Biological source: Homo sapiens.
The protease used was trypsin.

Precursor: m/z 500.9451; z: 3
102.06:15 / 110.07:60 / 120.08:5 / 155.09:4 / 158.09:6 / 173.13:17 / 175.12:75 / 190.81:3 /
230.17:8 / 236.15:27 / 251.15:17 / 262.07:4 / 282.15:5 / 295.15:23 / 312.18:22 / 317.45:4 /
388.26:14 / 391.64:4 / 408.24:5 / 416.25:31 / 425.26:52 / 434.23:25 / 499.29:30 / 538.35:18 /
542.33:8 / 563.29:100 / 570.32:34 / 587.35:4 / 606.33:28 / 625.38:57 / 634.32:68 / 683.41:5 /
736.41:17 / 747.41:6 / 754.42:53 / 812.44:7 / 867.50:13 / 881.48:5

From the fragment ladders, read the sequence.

With a charge of 3+, the precursor at m/z 500.9451 amounts to 1499.813 Da as a neutral molecule.

Here is the y series, read from the C-terminus and starting from water plus a proton (19.018):
y1 175.12: +156.10 = R
y2 312.18: +137.06 = H
y3 425.26: +113.08 = L/I
y4 538.35: +113.09 = L/I
y5 625.38: +87.03 = S
y6 754.42: +129.04 = E
y7 867.50: +113.08 = L/I
From the end of the y ladder to the whole peptide (MH+): 633.32 = a stretch of undetermined residues

b ladder as read from the N-terminus, with a proton (1.007) as the base:
b1 416.25: +415.24 = W with the terminal +229.16
b2 563.29: +147.04 = M(+15.99)
b3 634.32: +71.03 = A
b4 747.41: +113.09 = L/I

The sequence assigned to this spectrum is (+229.16)-WM(+15.99)ALESILHR, and its computed mass is 1499.812 Da. These steps cannot tell L from I.

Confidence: near certain, 99%
Peak identities:
- 102.06: immonium E
- 110.07: immonium H
- 158.09: y1-17
- 175.12: y1
- 230.17: tag ion
- 251.15: int LH
- 295.15: y2-17
- 312.18: y2
- 388.26: a1
- 408.24: y3-17
- 416.25: b1
- 425.26: y3
- 499.29: b2-64
- 538.35: y4
- 563.29: b2
- 570.32: b3-64
- 606.33: a3
- 625.38: y5
- 634.32: b3
- 683.41: b4-64
- 736.41: y6-18
- 747.41: b4
- 754.42: y6
- 867.50: y7